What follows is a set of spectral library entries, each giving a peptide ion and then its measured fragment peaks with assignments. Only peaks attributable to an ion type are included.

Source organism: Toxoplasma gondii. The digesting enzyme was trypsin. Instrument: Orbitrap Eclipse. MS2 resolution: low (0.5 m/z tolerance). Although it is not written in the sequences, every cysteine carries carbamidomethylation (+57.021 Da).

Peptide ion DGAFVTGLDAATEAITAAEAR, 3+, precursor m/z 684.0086
120.1; 67 <imm(F)>,
173.1; 44 <b2>,
244.1; 48 <b3>,
246.1; 34 <y2>,
375.2; 29 <y3>,
391.2; 34 <b4>,
446.3; 43 <y4>,
517.3; 58 <y5>,
618.4; 100 <y6>,
619.4; 38 <y6 M+1>,
660.7; 40 <b14++>,
731.6; 33 <y7>,
802.6; 64 <y8>,
803.6; 32 <y8 M+1>,
931.5; 30 <y9>
P(correct): 99%

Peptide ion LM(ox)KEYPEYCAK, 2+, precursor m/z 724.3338
129.2; 59 <y1-H2O>,
378.3; 23 <y3>,
518.3; 26 <b4>,
541.3; 27 <y4>,
594.5; 38 <y9++>,
667.9; 32 <y10++>,
715.7; 34 <precursor-H2O++>,
767.4; 100 <y6>,
768.4; 33 <y6 M+1>,
930.5; 63 <y7>,
931.5; 23 <y7 M+1>,
1059.6; 47 <y8>,
1060.6; 22 <y8 M+1>,
1187.7; 40 <y9>,
1188.7; 27 <y9 M+1>
P(correct): 99%

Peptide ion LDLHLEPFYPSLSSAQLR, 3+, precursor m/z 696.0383
120.1; 46 <imm(F)>,
136.1; 87 <imm(Y)>,
175.1; 21 <y1>,
211.2; 34 <b2-H2O>,
244.2; 22 <y4++>,
314.2; 26 <a3>,
469.4; 23 <y4-H2O>,
479.8; 90 <y9++>,
574.4; 24 <y5>,
592.4; 29 <b5>,
661.4; 90 <y6>,
662.4; 34 <y6 M+1>,
704.5; 100 <b12-H2O++>,
713.7; 20 <b12++>,
721.4; 70 <b6>,
722.5; 32 <b6 M+1>,
774.5; 36 <y7>,
775.5; 23 <y7 M+1>,
861.5; 75 <y8>,
862.6; 32 <y8 M+1>,
958.6; 98 <y9>,
959.6; 42 <y9 M+1>,
965.6; 40 <b8>,
1128.7; 33 <b9>,
1129.7; 21 <b9 M+1>
P(correct): 99%